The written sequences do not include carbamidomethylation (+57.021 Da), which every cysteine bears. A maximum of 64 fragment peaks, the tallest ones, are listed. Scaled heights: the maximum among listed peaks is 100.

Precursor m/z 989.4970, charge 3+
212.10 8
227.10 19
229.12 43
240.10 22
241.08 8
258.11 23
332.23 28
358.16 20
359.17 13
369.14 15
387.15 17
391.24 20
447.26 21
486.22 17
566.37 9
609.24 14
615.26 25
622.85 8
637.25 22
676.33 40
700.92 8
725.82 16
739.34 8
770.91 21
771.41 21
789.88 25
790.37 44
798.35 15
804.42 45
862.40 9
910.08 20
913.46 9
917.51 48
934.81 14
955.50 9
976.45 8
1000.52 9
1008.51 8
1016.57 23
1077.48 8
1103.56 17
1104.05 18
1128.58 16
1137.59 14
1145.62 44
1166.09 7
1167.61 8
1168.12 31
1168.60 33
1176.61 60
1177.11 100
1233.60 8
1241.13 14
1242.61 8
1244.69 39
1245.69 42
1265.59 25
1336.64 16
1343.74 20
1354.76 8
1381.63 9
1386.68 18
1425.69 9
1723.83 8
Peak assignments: 332.23: y3 +GKK; 447.26: y4 +D; 676.33: y6 +ND; 804.42: y7 +K; 917.51: y8 +I; 1016.57: y9 +V; 1145.62: y10 +E; 1244.69: y11 +V; 622.85: y11^2; 1176.61: y21^2; 1241.13: y22^2 +E; 913.46: y24^3 +EQ; 229.12: b2 +VE; 358.16: b3 +E; 486.22: b4 +Q; 615.26: b5 +E; 1077.48: b9; 1128.58: y10-17; 1167.61: y21-18^2; 1425.69: y25-17^2; 212.10: int(PN); 227.10: int(EP); 240.10: int(EQ-18); 258.11: int(EQ); 359.17: int(PNF); 369.14: int(EEQ-18); 387.15: int(EEQ); 1177.11: y21^2+i; 1245.69: y11+i
First choice: VEEQEPELTSTPNFVVEVIKNDDGKK with a sodium ion in place of a proton (+21.982 Da) (unlocalised)
Conf.: fairly confident
Other candidates: -
Protein's organism: Homo sapiens

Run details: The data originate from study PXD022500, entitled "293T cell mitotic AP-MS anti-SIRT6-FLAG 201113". Source organism: Homo sapiens. Recorded for this sample: strain: HEK293T; material: cells; treatment: paclitaxel (mitotic arrest); time: mitosis; medium: DMEM with 10% fetal bovine serum; extract: anti-FLAG immunoprecipitation, in-gel digest. Enzymatic digestion was performed using trypsin. Instrument: Q Exactive HF, HCD.